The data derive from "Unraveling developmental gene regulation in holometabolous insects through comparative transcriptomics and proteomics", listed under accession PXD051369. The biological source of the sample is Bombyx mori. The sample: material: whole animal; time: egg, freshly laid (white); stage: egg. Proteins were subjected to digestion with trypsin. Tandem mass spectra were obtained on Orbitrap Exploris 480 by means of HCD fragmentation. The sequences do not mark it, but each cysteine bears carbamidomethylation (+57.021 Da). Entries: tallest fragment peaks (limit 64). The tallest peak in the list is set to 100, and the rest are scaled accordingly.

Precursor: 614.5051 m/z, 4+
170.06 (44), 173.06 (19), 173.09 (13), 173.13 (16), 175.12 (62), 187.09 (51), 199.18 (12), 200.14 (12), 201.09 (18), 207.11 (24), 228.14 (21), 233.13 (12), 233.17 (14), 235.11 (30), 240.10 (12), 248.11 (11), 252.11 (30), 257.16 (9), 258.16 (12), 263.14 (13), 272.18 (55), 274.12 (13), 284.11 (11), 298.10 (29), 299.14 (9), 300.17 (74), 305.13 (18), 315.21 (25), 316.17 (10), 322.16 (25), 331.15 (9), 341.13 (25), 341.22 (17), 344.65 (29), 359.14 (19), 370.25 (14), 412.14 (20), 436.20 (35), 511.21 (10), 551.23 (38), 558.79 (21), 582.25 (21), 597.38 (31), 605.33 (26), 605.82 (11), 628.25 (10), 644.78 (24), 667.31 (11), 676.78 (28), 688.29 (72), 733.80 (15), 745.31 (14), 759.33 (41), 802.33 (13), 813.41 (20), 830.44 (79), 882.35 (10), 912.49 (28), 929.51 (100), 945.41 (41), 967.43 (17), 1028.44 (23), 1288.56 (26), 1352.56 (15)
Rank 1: GDWYAVCHNPYM(+15.99)WAHDTCR
Estimated confidence: 0.99
Other possibilities: none
Mods: oxidation on M12 | Calculated mass: 2453.9728 Da | Precursor error: +7.5 ppm | Backbone bonds with an ion: 13 of 18 | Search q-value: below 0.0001 | Neutral mass: 2453.991 Da | Residues the ladder does not order: G1-D2, Y4-V6, Y11-M12, T17-C18
Matched peaks: 173.06 b2 | 175.12 y1 | 331.15 a3 | 341.13 b3-H2O | 344.65 y5^2 | 359.14 b3 | 412.14 int CHN | 436.20 y3 | 511.21 int VCHN | 551.23 y4 | 628.25 y9^2 | 644.78 y10-CH4SO^2 | 676.78 y10^2 | 688.29 y5 | 733.80 y11^2 | 759.33 y6 | 802.33 y12^2 | 882.35 y13^2 | 945.41 y7 | 1028.44 y8-CH4SO | 1288.56 y10-CH4SO | 1352.56 y10